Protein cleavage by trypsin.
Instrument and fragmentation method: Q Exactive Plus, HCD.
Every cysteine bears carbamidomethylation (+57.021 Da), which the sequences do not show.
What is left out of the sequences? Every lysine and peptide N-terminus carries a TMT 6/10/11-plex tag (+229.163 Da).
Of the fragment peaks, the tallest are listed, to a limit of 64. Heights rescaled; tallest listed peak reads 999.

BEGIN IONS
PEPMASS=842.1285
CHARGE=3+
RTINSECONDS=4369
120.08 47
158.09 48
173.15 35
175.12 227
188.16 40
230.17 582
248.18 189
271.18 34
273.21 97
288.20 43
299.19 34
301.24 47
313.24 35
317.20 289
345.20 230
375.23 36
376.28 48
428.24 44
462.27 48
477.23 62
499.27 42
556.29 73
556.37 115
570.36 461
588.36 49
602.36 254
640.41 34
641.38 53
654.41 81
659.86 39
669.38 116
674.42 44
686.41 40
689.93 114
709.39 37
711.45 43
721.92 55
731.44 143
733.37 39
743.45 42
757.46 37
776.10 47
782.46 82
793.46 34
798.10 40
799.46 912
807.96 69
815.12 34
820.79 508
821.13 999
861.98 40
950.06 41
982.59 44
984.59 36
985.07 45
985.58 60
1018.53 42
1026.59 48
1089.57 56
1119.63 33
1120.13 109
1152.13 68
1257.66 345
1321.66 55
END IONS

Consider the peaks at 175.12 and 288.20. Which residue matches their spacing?
The match is leucine or isoleucine (L/I): gap 113.08, residue mass 113.08.

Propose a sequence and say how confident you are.
DM[Oxidation]AGLLKPAACTM[Oxidation]LVSSLR
Assignment confidence: very high

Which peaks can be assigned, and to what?
y1 +R at 175.12; y2 +L at 288.20; y3 +S at 375.23; y4 +S at 462.27; y6 +LV at 674.42; y12 at 1321.66; b1 +D at 345.20; b5 at 733.37; b7(2+) +LK at 602.36; b9(2+) +PA at 686.41; b10(2+) +A at 721.92; y1-17 at 158.09; y2-17 at 271.18; y7-64 at 757.46; y9-64 at 1018.53; y10-64 at 1089.57; y12-64 at 1257.66; b2-64 at 428.24; b3-64 at 499.27; b4-64 at 556.29; b5-64 at 669.38; b6-64 at 782.46; a1 at 317.20; parent-64(3+) at 820.79; cleaved tag at 230.17; parent-64(3+) M+1 at 821.13

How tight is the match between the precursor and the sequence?
Computed m/z 842.1282, giving +0.3 ppm error.

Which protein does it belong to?
Pyruvate carboxylase, mitochondrial (Pc, Q05920), residues 742 to 760; the same sequence is also encoded elsewhere (other genes: 1).

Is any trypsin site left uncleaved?
The peptide contains none.